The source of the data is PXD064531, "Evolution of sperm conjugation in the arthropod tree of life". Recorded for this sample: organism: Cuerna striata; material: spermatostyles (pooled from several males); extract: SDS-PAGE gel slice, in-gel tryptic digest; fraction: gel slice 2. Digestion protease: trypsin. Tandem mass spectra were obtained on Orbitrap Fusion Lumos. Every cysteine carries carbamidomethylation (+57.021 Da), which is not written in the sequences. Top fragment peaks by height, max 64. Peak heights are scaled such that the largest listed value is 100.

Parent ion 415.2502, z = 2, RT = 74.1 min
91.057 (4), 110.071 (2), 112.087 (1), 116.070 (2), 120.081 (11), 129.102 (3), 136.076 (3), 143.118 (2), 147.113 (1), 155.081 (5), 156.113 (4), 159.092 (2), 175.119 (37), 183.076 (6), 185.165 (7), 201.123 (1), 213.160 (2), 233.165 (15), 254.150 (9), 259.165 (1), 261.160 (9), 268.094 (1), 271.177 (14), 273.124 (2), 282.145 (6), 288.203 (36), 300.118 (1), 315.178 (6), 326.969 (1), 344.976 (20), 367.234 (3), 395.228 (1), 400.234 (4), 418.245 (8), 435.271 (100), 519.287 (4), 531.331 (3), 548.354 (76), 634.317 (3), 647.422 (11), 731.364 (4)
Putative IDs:
1. [Gln->pyro-Glu]-QAVLFLR	confident, 99%
Explained intensity: 84%
Cleavages seen: 5 of 6
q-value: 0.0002
Protein match: Large ribosomal subunit protein uL4 C-terminal domain-containing protein (g.11088, A0A1B6GVR5)
Precursor neutral mass: 828.486 Da
Residues the ladder does not order: Q1-A2
Assignments:
| m/z | ion |
|---|---|
| 175.12 | y1 |
| 288.20 | y2 |
| 435.27 | y3 |
| 548.35 | y4 |
| 647.42 | y5 |
| 183.08 | b2 |
| 282.15 | b3 |
| 395.23 | b4 |
| 271.18 | y2-17 |
| 418.25 | y3-17 |
| 531.33 | y4-17 |
| 155.08 | a2 |
| 254.15 | a3 |
| 367.23 | a4 |
| 185.17 | int VL-28 |
| 213.16 | int VL |
| 233.17 | int LF-28 |
| 261.16 | int LF |
| 112.09 | imm R-17 |
| 120.08 | imm F |